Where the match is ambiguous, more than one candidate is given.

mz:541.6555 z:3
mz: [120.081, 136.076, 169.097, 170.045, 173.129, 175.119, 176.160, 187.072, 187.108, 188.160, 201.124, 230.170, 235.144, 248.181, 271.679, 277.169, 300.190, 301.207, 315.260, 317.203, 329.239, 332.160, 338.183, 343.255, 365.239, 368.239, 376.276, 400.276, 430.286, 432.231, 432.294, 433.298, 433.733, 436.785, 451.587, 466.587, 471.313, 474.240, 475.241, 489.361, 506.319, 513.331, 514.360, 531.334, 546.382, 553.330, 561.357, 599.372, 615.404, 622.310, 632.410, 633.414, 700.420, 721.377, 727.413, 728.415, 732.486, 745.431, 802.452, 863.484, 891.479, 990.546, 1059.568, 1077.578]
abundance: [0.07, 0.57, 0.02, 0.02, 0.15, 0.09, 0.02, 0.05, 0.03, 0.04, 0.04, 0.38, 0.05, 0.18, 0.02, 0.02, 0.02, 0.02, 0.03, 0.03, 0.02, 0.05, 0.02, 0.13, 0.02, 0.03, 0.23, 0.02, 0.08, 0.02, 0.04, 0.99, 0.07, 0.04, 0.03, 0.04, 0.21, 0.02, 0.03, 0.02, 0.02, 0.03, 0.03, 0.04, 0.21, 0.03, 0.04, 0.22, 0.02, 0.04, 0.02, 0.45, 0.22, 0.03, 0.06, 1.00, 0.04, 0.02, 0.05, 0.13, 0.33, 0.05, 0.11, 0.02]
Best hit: (tmt)-LQAGEYVSLGK(tmt), probability 99%
Modified residues: a TMT 6/10/11-plex tag on the N-terminus and a TMT 6/10/11-plex tag on K11 | Chemical formula: C68[13C]8H125N15[15N]2O21 | Monoisotopic mass: 1621.9445 Da | Share of listed intensity explained: 79% | Backbone bonds with an ion: 9 of 10 | Measured neutral mass: 1621.945 Da | Stretches of unproven order: A3-G4
Peak labels:
mz,ion
376.276,y1
433.298,y2
546.382,y3
633.414,y4
732.486,y5
343.255,b1
471.313,b2
599.372,b4
728.415,b5
891.479,b6
990.546,b7
1077.578,b8
615.404,y4-18
1059.568,b8-18
315.260,a1
514.360,a3
700.420,a5
863.484,a6
169.097,internal VS-18
173.129,internal SL-28
187.072,internal GE
187.108,internal VS
201.124,internal SL
300.190,internal VSL
136.076,imm(Y)
230.170,tag ion

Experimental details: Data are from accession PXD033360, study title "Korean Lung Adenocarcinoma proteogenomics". Biological source: Homo sapiens. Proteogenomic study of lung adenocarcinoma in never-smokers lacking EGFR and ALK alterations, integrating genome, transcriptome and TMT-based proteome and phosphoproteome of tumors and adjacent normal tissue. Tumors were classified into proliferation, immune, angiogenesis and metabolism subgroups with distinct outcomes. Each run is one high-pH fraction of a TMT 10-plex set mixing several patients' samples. Sample conditions: material: lung tissue; clinical group: never-smoker lung adenocarcinoma without EGFR or ALK alteration; extract: tryptic peptides, high-pH reversed-phase fraction, global proteome; fraction: 24. The proteins underwent trypsin digestion. The instrument was Q Exactive, and the fragmentation method was HCD.